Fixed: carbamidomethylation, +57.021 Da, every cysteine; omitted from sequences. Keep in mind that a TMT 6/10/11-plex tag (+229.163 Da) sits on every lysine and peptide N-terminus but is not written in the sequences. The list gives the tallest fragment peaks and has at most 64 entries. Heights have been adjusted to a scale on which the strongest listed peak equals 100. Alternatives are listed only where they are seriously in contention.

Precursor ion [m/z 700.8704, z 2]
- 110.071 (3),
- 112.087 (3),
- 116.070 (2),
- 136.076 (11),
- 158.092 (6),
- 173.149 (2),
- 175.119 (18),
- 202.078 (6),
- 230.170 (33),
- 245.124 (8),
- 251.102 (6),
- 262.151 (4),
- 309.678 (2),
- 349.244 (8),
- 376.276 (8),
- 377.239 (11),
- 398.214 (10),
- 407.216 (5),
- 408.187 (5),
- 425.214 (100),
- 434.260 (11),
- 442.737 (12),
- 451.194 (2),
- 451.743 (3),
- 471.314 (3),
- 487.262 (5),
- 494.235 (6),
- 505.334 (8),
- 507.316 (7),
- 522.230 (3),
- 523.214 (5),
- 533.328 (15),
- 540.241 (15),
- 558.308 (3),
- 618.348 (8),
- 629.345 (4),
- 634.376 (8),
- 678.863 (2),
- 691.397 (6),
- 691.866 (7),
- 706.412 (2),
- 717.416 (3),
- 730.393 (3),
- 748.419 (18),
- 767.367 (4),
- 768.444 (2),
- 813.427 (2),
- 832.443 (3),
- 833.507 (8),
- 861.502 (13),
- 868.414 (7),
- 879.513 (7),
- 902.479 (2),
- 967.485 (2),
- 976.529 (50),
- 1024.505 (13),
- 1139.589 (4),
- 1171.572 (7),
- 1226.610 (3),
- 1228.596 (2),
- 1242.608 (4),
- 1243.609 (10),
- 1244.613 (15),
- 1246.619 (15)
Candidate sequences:
1. FGVTGGLN[+0.9840]YSR, confident
Formula: C60[13C]4H98N15[15N]O19 | Monoisotopic mass: 1399.7299 Da | Bond coverage: 10 of 10 | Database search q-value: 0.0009 | Protein match: PorT family protein (EU348_04925, A0A411DJL2) | Location: 27-37 | Observed mass: 1399.726 Da | Residues whose order the peaks leave open: none
Peak labels: 112.09 (imm R-17), 136.08 (imm Y), 158.09 (y1-17), 175.12 (y1), 230.17 (cleaved tag), 245.12 (y2-17), 251.10 (YS internal), 262.15 (y2), 349.24 (a1), 377.24 (b1), 408.19 (y3-17), 425.21 (y3), 434.26 (b2), 505.33 (a3), 522.23 (y4-18), 523.21 (y4-17), 533.33 (b3), 540.24 (y4), 634.38 (b4), 691.40 (b5), 691.87 (precursor-18^2+), 748.42 (b6), 767.37 (y7), 833.51 (a7), 861.50 (b7), 868.41 (y8), 967.49 (y9), 976.53 (b8), 1024.51 (y10), 1139.59 (b9)

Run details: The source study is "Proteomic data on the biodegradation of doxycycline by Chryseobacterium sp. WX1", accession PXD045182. Source organism: Chryseobacterium sp. P567. Conditions of this sample: strain: WX1; material: cells; time: 24 h; medium: doxycycline degradation medium. The digesting enzyme was trypsin. Instrument: Orbitrap Exploris 480, HCD.